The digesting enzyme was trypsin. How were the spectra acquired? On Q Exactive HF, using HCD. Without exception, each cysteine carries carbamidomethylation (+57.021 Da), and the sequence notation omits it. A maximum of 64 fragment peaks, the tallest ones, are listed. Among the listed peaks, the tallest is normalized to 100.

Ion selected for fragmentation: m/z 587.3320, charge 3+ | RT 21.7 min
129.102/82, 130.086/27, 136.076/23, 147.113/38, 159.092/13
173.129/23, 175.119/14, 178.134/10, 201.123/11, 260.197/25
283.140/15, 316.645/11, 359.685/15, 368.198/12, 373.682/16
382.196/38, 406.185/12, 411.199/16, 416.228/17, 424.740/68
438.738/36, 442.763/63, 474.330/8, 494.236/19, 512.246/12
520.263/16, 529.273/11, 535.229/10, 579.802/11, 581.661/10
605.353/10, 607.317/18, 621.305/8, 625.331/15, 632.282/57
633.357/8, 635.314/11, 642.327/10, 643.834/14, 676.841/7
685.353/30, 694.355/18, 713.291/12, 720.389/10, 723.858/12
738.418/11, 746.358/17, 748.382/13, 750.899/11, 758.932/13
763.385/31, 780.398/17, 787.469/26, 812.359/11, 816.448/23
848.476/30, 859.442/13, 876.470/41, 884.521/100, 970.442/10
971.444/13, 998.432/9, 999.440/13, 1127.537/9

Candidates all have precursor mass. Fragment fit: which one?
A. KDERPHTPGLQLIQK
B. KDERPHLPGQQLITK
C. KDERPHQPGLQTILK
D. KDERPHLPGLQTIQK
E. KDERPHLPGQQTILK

E - KDERPHLPGQQTILK. Series b and y, matched ions: 6 for A, 14 for B, 12 for C, 11 for D and 17 for E.

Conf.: confident, 99%
Labelled peaks: y1-H2O = 129.10 | y1-NH3 = 130.09 | y1 = 147.11 | y2 = 260.20 | int(PGQ) = 283.14 | b6-NH3^2 = 373.68 | b6^2 = 382.20 | int(PGQQ) = 411.20 | b7^2 = 438.74 | y8^2 = 442.76 | y4 = 474.33 | b4-NH3 = 512.25 | int(ERPH) = 520.26 | b4 = 529.27 | b10^2 = 579.80 | parent-NH3^3 = 581.66 | int(PGQQTI) = 625.33 | b11^2 = 643.83 | b12-H2O^2 = 685.35 | b12^2 = 694.36 | b6-NH3 = 746.36 | b13^2 = 750.90 | y13^2 = 758.93 | b6 = 763.39 | y7 = 787.47 | y14^2 = 816.45 | a7 = 848.48 | b7-NH3 = 859.44 | b7 = 876.47 | y8 = 884.52